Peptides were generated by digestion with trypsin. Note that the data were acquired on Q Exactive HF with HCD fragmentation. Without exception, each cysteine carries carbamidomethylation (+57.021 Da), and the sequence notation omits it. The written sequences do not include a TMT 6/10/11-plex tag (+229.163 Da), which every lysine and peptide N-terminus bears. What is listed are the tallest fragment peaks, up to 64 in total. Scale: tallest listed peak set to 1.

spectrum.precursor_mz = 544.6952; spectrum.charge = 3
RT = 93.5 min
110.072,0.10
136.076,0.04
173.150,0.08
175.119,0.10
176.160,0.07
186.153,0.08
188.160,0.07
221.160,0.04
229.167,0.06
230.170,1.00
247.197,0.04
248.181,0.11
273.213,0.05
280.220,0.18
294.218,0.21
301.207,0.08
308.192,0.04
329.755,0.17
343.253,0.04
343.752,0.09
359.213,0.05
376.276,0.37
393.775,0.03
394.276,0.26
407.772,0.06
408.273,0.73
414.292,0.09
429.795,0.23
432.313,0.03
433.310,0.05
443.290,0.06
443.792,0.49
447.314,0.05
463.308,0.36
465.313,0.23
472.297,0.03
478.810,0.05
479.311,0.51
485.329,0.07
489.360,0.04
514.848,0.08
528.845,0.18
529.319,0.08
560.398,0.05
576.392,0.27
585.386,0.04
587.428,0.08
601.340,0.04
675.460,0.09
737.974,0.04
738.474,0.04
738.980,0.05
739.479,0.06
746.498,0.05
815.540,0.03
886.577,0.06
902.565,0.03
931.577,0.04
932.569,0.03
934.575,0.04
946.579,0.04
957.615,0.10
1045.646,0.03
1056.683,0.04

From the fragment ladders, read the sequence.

The precursor is at m/z 544.6952, its charge is 3+, and its neutral mass is 1631.064 Da.

y series, C-terminal end first, starting from the mass of water plus a proton (19.018):
y1 376.276: +357.258 = K(+229.16)
y2 463.308: +87.032 = S
y3 576.392: +113.084 = L/I
y4 675.460: +99.068 = V
y5 746.498: +71.038 = A
y7 946.579: +200.081 = a gap (could be A + E, in either order)
y8 1045.646: +99.067 = V
Difference between MH+ and the last y ion: 586.43 = K(+229.16) with the terminal +229.16

b series, N-terminal residue first, counted from a proton (1.007):
b1 587.428: +586.421 = K(+229.16) with the terminal +229.16
b3 815.540: +228.112 = a gap (could be D + L/I, or E + V, or M + P, in either order)
b4 886.577: +71.037 = A
b5 957.615: +71.038 = A
b6 1056.683: +99.068 = V
The last b ion falls 557.38 short of MH+ minus water, which corresponds to a gap that this step does not resolve

Joining the ladders at b 815.540 and y 946.579: 129.04 = E

The match is the peptide KVEAAVLSK. Its calculated mass is 1631.059 Da. The masses do not tell L from I, so that choice is not read from the ladders.

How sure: 0.99
Marked peaks: 230.170 tag ion; 294.218 b1++; 343.752 b2++; 376.276 y1+; 408.273 b3++; 443.792 b4++; 463.308 y2+; 479.311 b5++; 528.845 b6++; 576.392 y3+; 585.386 b7++; 587.428 b1+; 675.460 y4+; 746.498 y5+; 815.540 b3+; 886.577 b4+; 946.579 y7+; 957.615 b5+; 1045.646 y8+; 1056.683 b6+